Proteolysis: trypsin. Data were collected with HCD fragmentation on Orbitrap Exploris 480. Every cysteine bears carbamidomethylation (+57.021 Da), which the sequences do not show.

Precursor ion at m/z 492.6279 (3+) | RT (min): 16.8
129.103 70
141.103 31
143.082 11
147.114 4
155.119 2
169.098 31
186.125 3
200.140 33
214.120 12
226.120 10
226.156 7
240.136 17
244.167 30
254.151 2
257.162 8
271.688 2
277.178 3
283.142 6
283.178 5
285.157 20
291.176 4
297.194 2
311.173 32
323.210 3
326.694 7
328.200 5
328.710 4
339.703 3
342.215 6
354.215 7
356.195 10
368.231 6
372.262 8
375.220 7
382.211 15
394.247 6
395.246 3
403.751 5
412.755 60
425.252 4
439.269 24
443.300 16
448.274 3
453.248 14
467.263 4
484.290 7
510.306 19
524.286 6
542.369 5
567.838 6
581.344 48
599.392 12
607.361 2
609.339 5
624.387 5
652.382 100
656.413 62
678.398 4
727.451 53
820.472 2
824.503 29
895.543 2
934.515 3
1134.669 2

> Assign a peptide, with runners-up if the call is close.
AAAKPAAAPAGGVAKPK [0.99]

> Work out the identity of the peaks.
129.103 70 y1-18
141.103 31 int PA-28
143.082 11 b2
147.114 4 y1
155.119 2 ?
169.098 31 int PA
186.125 3 a3
200.140 33 int AK
214.120 12 b3
226.120 10 int PAG
226.156 7 y2-18
240.136 17 int PAA
244.167 30 y2
254.151 2 ?
257.162 8 ?
271.688 2 y5^2+
277.178 3 ?
283.142 6 int PAGG
283.178 5 ?
285.157 20 int AGGV
291.176 4 b7^2+
297.194 2 int AKP
311.173 32 int PAAA
323.210 3 ?
326.694 7 b8^2+
328.200 5 ?
328.710 4 y7^2+
339.703 3 ?
342.215 6 b4
354.215 7 ?
356.195 10 ?
368.231 6 int AAKP
372.262 8 y3
375.220 7 b9^2+
382.211 15 int PAGGV
394.247 6 ?
395.246 3 ?
403.751 5 ?
412.755 60 y9^2+
425.252 4 ?
439.269 24 b5
443.300 16 y4
448.274 3 y10^2+
453.248 14 int PAGGVA
467.263 4 ?
484.290 7 ?
510.306 19 b6
524.286 6 ?
542.369 5 y5
567.838 6 y13^2+
581.344 48 b7
599.392 12 y6
607.361 2 ?
609.339 5 ?
624.387 5 a8
652.382 100 b8
656.413 62 y7
678.398 4 ?
727.451 53 y8
820.472 2 b10
824.503 29 y9
895.543 2 y10
934.515 3 b12
1134.669 2 y13

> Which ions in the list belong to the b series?
b2, b3, b4, b5, b6, b7, b8, b9, b10 and b12.

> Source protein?
Large ribosomal subunit protein eL6 (LOC113503104, A0A7E5WJ27), residues 8 to 24.

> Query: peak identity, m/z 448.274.
That peak, m/z 448.274, is y10^2+: the last 10 residues (APAGGVAKPK), charge 2+.

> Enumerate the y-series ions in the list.
y1, y2, y3, y4, y5, y6, y7, y8, y9, y10 and y13.